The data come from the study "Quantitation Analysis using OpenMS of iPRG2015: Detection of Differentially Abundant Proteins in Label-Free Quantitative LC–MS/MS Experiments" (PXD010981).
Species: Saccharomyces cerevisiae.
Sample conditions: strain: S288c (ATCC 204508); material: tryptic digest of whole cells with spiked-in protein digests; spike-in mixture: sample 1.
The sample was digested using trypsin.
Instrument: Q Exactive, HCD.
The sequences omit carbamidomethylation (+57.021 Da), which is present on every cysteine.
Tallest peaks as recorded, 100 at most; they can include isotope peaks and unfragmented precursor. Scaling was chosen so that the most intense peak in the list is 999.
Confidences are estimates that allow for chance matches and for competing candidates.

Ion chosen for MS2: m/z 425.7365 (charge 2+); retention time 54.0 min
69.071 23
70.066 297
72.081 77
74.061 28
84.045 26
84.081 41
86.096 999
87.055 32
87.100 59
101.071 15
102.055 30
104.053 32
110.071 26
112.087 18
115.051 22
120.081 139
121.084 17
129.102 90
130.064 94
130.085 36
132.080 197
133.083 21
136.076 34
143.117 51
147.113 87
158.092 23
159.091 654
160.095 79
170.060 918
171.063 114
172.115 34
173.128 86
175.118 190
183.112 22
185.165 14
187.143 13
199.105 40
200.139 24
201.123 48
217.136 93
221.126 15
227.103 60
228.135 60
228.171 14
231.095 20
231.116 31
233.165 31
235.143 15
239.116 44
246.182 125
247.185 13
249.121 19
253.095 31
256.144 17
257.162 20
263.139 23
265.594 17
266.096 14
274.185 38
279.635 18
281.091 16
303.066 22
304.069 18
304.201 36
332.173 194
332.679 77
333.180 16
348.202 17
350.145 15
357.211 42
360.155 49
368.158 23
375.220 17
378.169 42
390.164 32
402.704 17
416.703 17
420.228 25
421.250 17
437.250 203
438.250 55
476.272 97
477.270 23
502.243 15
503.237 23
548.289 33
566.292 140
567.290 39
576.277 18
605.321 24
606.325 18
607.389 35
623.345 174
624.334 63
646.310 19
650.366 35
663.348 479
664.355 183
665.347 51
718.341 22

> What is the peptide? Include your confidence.
GGIFTEVK [near certain]

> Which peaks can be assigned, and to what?
72.081 imm(V), 74.061 imm(T), 84.045 imm(E-H2O), 84.081 imm(K-NH3), 86.096 imm(L/I), 87.055 a2, 87.100 imm(L/I) iso1, 102.055 imm(E), 115.051 b2, 120.081 imm(F), 121.084 imm(F) iso1, 129.102 y1-H2O, 130.085 y1-NH3, 147.113 y1, 200.139 a3, 228.135 b3, 228.171 y2-H2O, 246.182 y2, 247.185 y2 iso1, 357.211 y3-H2O, 360.155 int FTE-H2O, 378.169 int FTE, 476.272 y4, 623.345 y5

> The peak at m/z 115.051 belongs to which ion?
At m/z 115.051 the ion is b2, which denotes the first 2 residues (GG), charge 1+.

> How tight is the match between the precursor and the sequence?
The theoretical value, m/z 425.7371, yields a relative error of -1.4 ppm.

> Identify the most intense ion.
m/z 86.096 corresponds to imm(L/I), i.e. the immonium ion of leucine or isoleucine.

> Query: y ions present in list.
y1, y2, y4 and y5.